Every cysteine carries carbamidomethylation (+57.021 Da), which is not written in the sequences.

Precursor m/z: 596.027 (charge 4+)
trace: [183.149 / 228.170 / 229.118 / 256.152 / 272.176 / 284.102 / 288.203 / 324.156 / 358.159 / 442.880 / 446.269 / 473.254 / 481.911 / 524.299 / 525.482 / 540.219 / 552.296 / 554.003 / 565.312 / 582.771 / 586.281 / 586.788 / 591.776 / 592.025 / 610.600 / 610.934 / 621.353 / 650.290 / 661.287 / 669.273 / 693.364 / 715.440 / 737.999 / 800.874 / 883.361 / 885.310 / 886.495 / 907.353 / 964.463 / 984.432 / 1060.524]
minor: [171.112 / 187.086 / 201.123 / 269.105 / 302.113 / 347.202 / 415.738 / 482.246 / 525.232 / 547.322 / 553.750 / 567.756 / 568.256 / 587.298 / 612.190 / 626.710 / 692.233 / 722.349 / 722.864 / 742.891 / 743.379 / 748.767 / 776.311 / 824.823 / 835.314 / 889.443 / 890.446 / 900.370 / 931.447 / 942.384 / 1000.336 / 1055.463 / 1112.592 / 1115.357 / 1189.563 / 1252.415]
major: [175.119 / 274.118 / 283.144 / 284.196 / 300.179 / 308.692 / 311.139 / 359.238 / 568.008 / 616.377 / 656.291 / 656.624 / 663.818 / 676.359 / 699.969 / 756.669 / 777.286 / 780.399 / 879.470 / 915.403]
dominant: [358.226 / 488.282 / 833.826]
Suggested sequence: LGLMHDDCLHEDDDVKEALR, confident
Mods: only the fixed ones
Molecular formula: C98H157N29O36S2
Calculated mass: 2380.0787 Da
Matched intensity: 63%
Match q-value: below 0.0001
Organism: Nezara viridula
Neutral mass: 2380.079 Da
Explained peaks: 171.112 = b2 | 175.119 = y1 | 228.170 = VK internal | 269.105 = MH internal | 284.196 = b3 | 288.203 = y2 | 300.179 = y5-NH3(2+) | 308.692 = y5(2+) | 358.226 = y6(2+) | 359.238 = y3 | 415.738 = y7(2+) | 442.880 = y11(3+) | 473.254 = y8(2+) | 488.282 = y4 | 524.299 = a5 | 525.232 = y17(4+) | 525.482 = y17(4+) M+1 | 540.219 = CLHE internal | 552.296 = b5 | 567.756 = y19(4+) | 568.008 = y19(4+) M+1 | 568.256 = y19(4+) M+2 | 586.281 = y10-H2O(2+) | 586.788 = y10-H2O(2+) M+1 | 610.600 = y15(3+) | 610.934 = y15(3+) M+1 | 616.377 = y5 | 656.291 = y16(3+) | 656.624 = y16(3+) M+1 | 661.287 = b11(2+) | 663.818 = y11(2+) | 699.969 = y17(3+) | 715.440 = y6 | 756.669 = y19(3+) | 776.311 = b13(2+) | 824.823 = b14-H2O(2+) | 833.826 = b14(2+) | 883.361 = b15(2+) | 915.403 = y15(2+) | 942.384 = b8 | 1055.463 = b9 | 1060.524 = y9 | 1189.563 = y10

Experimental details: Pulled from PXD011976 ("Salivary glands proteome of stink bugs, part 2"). Taxonomy: Nezara viridula. Conditions of this sample: material: salivary glands; sex and stage: mature female; extract: soluble protein extract, trypsin digest. enzyme=trypsin. Data acquired on Q Exactive Plus.